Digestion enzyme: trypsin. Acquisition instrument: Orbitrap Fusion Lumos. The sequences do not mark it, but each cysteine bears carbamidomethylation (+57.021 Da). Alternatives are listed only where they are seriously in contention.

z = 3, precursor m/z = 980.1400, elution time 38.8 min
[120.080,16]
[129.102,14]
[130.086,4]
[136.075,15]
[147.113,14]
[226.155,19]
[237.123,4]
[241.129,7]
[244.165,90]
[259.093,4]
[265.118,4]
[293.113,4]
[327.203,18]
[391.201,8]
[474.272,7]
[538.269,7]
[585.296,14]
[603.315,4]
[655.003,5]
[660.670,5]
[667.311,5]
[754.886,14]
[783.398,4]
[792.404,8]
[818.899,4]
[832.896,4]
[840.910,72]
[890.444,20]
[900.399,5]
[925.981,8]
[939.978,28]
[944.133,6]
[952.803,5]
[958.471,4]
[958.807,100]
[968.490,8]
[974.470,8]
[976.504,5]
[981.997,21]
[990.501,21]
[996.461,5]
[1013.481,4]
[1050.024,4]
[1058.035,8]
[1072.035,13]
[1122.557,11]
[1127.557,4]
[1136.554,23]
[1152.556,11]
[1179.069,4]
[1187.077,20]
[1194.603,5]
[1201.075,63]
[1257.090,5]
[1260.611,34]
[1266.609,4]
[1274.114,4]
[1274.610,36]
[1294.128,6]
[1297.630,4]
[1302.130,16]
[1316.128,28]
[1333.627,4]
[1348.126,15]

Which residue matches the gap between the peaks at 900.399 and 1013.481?
The step is 113.082; leucine or isoleucine (L/I) has residue mass 113.084 and matches it.

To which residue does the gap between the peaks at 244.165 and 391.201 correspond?
The gap amounts to 147.036; the matching residue is methionine (M) with oxidation at residue mass 147.035.

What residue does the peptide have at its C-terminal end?
K (lysine).

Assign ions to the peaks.
* 147.113 = y1
* 244.165 = y2
* 391.201 = y3
* 538.269 = y4
* 667.311 = y5
* 900.399 = b8
* 1013.481 = b9
* 585.296 = b10 2+
* 754.886 = b13 2+
* 783.398 = b14 2+
* 840.910 = b15 2+
* 890.444 = b16 2+
* 939.978 = b17 2+
* 990.501 = b18 2+
* 1072.035 = b19 2+
* 1136.554 = b20 2+
* 1201.075 = b21 2+
* 1274.610 = b22 2+
* 1348.126 = b23 2+
* 129.102 = y1-H2O
* 130.086 = y1-NH3
* 226.155 = y2-H2O
* 327.203 = y3-CH4SO
* 474.272 = y4-CH4SO
* 603.315 = y5-CH4SO
* 1194.603 = y10-CH4SO
* 241.129 = b2-NH3
* 996.461 = b9-NH3
* 1152.556 = b10-NH3
* 981.997 = b18-NH3 2+
* 1127.557 = b20-H2O 2+
* 958.807 = precursor-CH4SO 3+
* 974.470 = precursor-NH3 3+
* 237.123 = internal TY-CO
* 259.093 = internal EE
* 265.118 = internal TY
* 293.113 = internal YE
* 120.080 = imm. F
* 136.075 = imm. Y

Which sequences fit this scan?
TREQCGPALRPIEGDVVTYEEFM(+15.99)PK
Confidence in the match: 99%